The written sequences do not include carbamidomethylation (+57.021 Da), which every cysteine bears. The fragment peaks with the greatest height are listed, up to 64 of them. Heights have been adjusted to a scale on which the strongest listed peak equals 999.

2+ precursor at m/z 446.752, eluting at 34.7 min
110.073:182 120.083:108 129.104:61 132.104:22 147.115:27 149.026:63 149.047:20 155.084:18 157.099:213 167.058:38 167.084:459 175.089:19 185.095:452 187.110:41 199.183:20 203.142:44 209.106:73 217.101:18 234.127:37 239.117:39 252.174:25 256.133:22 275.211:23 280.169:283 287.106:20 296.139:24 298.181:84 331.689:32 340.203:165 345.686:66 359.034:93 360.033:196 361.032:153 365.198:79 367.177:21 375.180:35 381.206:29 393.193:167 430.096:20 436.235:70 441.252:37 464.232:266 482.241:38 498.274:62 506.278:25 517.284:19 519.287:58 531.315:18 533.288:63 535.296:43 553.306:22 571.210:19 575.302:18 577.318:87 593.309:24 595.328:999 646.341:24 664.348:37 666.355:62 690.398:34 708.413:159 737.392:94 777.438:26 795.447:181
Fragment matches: 595.328 -> y6, 167.084 -> b2-H2O, 185.095 -> b2, 280.169 -> b3-H2O, 464.232 -> internal-PGTHA, 157.099 -> a2, 110.073 -> imm. H, 795.447 -> y8, 393.193 -> internal-PGTH, 340.203 -> y3, 708.413 -> y7, 577.318 -> y6-H2O, 298.181 -> b3, 209.106 -> internal-HA, 345.686 -> b7++, 498.274 -> y5, 203.142 -> y2, 535.296 -> b6-H2O, 239.117 -> internal-TH, 441.252 -> y4, 690.398 -> y7-H2O, 381.206 -> b8++, 777.438 -> y8-H2O, 296.139 -> internal-GTH, 553.306 -> b6, 132.104 -> y1, 256.133 -> internal-PGT, 367.177 -> internal-GTHA, 155.084 -> internal-PG
Best match: PSLPGTHAL
Match confidence: 0.99
Formula: C40H65N11O12
Theoretical neutral mass: 891.4814 Da
Backbone bonds with an ion: 8 of 8
Organism: Homo sapiens

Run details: The sample comes from Homo sapiens. Ion dissociation was performed by HCD.